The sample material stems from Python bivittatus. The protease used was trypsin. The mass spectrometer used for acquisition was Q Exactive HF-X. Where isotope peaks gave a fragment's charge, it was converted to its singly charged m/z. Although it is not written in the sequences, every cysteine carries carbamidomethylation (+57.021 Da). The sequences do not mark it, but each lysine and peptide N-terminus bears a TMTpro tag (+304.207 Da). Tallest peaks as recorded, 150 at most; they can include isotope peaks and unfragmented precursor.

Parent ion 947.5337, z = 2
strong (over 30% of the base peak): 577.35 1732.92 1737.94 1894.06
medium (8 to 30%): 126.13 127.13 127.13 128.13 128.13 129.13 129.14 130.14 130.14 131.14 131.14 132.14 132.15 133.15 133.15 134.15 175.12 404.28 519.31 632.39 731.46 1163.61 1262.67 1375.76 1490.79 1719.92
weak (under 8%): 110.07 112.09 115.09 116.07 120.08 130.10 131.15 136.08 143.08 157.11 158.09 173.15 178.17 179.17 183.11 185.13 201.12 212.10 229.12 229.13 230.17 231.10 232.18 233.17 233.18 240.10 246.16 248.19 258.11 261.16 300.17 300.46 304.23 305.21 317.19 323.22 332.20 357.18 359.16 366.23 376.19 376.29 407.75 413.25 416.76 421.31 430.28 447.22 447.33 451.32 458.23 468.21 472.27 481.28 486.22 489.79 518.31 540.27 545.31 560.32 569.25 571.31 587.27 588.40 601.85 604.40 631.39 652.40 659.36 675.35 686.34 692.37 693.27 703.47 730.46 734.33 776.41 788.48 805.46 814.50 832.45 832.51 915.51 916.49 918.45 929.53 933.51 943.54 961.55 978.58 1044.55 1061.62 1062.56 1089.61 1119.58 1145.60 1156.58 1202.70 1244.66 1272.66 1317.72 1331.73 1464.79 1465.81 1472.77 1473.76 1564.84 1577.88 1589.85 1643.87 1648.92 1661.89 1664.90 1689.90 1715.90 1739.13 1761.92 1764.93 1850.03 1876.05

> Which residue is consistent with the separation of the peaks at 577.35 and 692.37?
Gap of 115.02 observed, consistent with residue mass 115.03 for aspartate (D).

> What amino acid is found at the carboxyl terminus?
It is arginine (R).

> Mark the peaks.
175.12 (y1) | 246.16 (y2) | 317.19 (y3) | 430.28 (y4) | 577.35 (y5) | 692.37 (y6) | 805.46 (y7) | 933.51 (y8) | 1062.56 (y9) | 1163.61 (y10) | 1262.67 (y11) | 1375.76 (y12) | 1490.79 (y13) | 404.28 (b1) | 519.31 (b2) | 632.39 (b3) | 731.46 (b4) | 832.51 (b5) | 961.55 (b6) | 1089.61 (b7) | 1202.70 (b8) | 1317.72 (b9) | 1464.79 (b10) | 1577.88 (b11) | 1648.92 (b12) | 157.11 (y1-18) | 158.09 (y1-17) | 229.13 (y2-17) | 300.17 (y3-17) | 413.25 (y4-17) | 560.32 (y5-17) | 675.35 (y6-17) | 915.51 (y8-18) | 916.49 (y8-17) | 1044.55 (y9-18) | 1145.60 (y10-18) | 1244.66 (y11-18) | 1472.77 (y13-18) | 1473.76 (y13-17) | 814.50 (b5-18) | 943.54 (b6-18) | 376.29 (a1) | 604.40 (a3) | 703.47 (a4) | 1061.62 (a7) | 1894.06 (precursor) | 115.09 (int(AA-28)) | 143.08 (int(AA)) | 183.11 (int(VT-18)) | 185.13 (int(LA)) | 201.12 (int(VT)) | 229.12 (int(DI)) | 231.10 (int(TE)) | 233.17 (int(FL-28)) | 240.10 (int(EQ-18)) | 258.11 (int(EQ)) | 261.16 (int(FL)) | 332.20 (int(FLA)) | 357.18 (int(QID)) | 359.16 (int(TEQ)) | 376.19 (int(IDF)) | 447.22 (int(DFLA)) | 458.23 (int(VTEQ)) | 486.22 (int(EQID)) | 112.09 (immonium R-17) | 120.08 (immonium F) | 305.21 (intact tag) | 126.13 (tag reporter) | 127.13 (tag reporter) | 127.13 (tag reporter) | 128.13 (tag reporter) | 128.13 (tag reporter) | 129.13 (tag reporter) | 129.14 (tag reporter) | 130.14 (tag reporter) | 130.14 (tag reporter) | 131.14 (tag reporter) | 131.14 (tag reporter) | 131.15 (tag reporter) | 132.14 (tag reporter) | 132.15 (tag reporter) | 133.15 (tag reporter) | 133.15 (tag reporter) | 134.15 (tag reporter)

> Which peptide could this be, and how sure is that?
VDIVTEQIDFLAAR, 99%

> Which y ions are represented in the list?
y1, y2, y3, y4, y5, y6, y7, y8, y9, y10, y11, y12 and y13.